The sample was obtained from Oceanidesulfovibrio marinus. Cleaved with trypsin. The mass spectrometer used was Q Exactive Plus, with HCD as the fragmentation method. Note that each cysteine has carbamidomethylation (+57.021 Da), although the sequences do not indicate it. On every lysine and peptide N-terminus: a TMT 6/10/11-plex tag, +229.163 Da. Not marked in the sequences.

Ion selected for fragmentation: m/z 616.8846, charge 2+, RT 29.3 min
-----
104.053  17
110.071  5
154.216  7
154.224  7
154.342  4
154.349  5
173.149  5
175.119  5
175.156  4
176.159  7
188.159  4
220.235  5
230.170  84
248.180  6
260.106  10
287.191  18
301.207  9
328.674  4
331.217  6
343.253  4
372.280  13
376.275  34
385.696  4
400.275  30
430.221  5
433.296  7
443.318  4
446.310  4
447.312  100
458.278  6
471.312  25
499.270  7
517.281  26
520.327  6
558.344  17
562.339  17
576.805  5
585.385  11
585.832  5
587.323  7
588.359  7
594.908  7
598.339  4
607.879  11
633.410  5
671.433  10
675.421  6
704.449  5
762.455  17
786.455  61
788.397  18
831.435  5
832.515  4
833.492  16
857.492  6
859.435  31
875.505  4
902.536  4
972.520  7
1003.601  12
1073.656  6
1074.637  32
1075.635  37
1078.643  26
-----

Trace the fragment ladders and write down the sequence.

The precursor has m/z 616.8846 and charge 2+, which gives a neutral mass of 1231.755 Da.

Take water plus a proton (19.018) as the start and read the y series from the C-terminus:
y1 376.275: +357.257 = K(+229.16)
y2 447.312: +71.037 = A
y3 562.339: +115.027 = D
y4 675.421: +113.082 = L/I
y5 762.455: +87.034 = S
y6 833.492: +71.037 = A
Mass difference, last y ion to MH+: 399.27 = a gap that fits A + V, or G + L/I, after taking off the terminal +229.16 (order open)

Reading from the N-terminal end, the b series starts at a proton (1.007):
b1 287.191: +286.184 = G with the terminal +229.16
b2 400.275: +113.084 = L/I
b3 471.312: +71.037 = A
b4 558.344: +87.032 = S
b5 671.433: +113.089 = L/I
b6 786.455: +115.022 = D
b7 857.492: +71.037 = A
Taking water and the last b ion from MH+ leaves 357.26 = K(+229.16)

matched_peptide = GLASIDAK; calculated_mass = 1231.754 Da. These steps cannot tell L from I.

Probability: 99%
Peak identities: 376.28 is y1 | 447.31 is y2 | 562.34 is y3 | 675.42 is y4 | 762.46 is y5 | 833.49 is y6 | 287.19 is b1 | 400.28 is b2 | 471.31 is b3 | 558.34 is b4 | 671.43 is b5 | 786.46 is b6 | 857.49 is b7 | 372.28 is a2 | 443.32 is a3 | 607.88 is parent-H2O(2+) | 230.17 is intact tag